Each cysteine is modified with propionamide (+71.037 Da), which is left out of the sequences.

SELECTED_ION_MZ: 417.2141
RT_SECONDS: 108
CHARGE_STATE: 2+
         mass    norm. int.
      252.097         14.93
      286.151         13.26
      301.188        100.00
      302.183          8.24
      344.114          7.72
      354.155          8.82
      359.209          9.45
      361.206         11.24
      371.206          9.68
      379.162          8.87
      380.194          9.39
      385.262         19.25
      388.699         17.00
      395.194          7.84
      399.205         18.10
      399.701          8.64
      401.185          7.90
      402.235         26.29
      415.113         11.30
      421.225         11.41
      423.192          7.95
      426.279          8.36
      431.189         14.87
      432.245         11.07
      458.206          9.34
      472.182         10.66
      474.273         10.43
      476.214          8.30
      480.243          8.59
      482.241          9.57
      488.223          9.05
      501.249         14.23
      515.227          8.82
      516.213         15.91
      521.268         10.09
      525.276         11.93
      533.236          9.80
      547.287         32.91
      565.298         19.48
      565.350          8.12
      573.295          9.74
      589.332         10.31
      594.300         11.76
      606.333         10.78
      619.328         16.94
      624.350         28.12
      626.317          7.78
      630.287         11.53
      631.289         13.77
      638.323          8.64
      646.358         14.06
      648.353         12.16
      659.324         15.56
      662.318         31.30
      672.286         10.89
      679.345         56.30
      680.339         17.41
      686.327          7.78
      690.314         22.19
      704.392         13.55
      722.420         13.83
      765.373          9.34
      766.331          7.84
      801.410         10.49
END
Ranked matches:
1) GPNYTPGK [99%]
Elemental formula: C37H56N10O12
Error: +6.9 ppm
Neutral mass: 832.414 Da
Stretches of unproven order: G7-K8
Labelled peaks:
mz,ion
252.097,b3-NH3+
301.188,y3+
379.162,int(NYT)
380.194,y7-NH3++
388.699,y7++
402.235,y4+
476.214,int(PNYT)
515.227,b5-H2O+
516.213,b5-NH3+
533.236,b5+
547.287,y5-H2O+
565.298,y5+
630.287,b6+
662.318,y6-NH3+
679.345,y6+

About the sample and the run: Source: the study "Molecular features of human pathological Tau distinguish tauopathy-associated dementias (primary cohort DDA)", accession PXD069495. The sample comes from Homo sapiens. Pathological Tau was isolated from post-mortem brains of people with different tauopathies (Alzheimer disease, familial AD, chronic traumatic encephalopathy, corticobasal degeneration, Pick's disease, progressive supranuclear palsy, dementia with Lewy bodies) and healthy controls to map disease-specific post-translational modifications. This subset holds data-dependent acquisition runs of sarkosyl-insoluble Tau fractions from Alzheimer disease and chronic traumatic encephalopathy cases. Experimental condition: material: cerebral cortex; clinical group: Alzheimer disease; extract: sarkosyl-insoluble fraction. Protease for the digest: trypsin. MS/MS acquired on timsTOF Pro.